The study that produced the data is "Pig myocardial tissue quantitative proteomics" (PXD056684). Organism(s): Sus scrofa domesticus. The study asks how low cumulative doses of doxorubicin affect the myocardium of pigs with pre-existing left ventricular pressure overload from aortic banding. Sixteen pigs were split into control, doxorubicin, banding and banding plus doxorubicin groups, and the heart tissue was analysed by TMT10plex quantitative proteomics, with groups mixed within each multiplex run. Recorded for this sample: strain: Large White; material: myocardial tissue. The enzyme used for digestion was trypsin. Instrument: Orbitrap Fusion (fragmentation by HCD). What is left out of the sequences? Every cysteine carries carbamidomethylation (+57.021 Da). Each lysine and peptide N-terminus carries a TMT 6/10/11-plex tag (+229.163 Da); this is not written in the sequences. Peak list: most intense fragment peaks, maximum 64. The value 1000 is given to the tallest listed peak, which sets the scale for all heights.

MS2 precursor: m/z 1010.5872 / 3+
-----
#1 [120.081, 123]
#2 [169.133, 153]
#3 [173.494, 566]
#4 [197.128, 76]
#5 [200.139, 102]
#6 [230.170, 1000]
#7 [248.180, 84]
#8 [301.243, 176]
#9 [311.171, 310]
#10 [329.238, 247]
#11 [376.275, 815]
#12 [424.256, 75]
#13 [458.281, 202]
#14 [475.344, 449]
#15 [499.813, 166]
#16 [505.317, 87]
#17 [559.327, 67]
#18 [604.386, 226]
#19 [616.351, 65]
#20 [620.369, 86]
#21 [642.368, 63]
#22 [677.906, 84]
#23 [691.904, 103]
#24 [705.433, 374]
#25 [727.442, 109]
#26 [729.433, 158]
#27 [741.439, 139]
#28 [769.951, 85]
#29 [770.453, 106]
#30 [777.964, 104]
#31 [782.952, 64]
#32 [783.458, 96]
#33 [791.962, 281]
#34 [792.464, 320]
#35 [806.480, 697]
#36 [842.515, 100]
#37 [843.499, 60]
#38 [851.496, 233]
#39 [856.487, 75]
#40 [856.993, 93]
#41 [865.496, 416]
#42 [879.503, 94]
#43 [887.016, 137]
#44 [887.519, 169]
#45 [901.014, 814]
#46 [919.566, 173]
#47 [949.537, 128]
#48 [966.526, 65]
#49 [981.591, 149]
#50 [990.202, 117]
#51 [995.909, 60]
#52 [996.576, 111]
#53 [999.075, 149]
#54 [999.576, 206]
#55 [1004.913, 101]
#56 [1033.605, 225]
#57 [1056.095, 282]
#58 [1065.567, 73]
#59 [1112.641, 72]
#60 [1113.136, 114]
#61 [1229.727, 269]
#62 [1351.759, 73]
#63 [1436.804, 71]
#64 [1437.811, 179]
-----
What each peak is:
y1 +K	376.275
y2 +V	475.344
y3 +E	604.386
y4 +T	705.433
y5 +T	806.480
y6 +I	919.566
y7 +N	1033.605
y9 +PV	1229.727
b1 +V	329.238
b2 +E	458.281
b3 +T	559.327
b4 +G	616.351
b5 +I	729.433
b6 +L	842.515
b7++ +R	499.813
b10++ +PGM	642.368
b11++ +V	691.904
b12++ +V	741.439
b13++ +T	791.962
b14++ +F	865.496
b15++ +A	901.014
b16++ +P	949.537
b17++ +V	999.075
b18++ +N	1056.095
b19++ +I	1112.641
b7-NH3	981.591
b13-H2O++	782.952
b14-H2O++	856.487
a1	301.243
p-NH3+++	1004.913
internal PV-CO	169.133
internal PV	197.128
internal PVN	311.171
internal PVNI	424.256
imm. F	120.081
tag ion	230.170
b13-H2O++ isotope	783.458
b13++ isotope	792.464
b14-H2O++ isotope	856.993
b17++ isotope	999.576
b19++ isotope	1113.136
Ranking:
* VETGILRPGMVVTFAPVNITTEVK 0.99
Elemental formula: C132[13C]8H235N31[15N]2O38S | Mass error: -0.1 ppm | Share of listed intensity explained: 77% | Bonds covered: 21 of 23 | Stretches of unproven order: P8-M10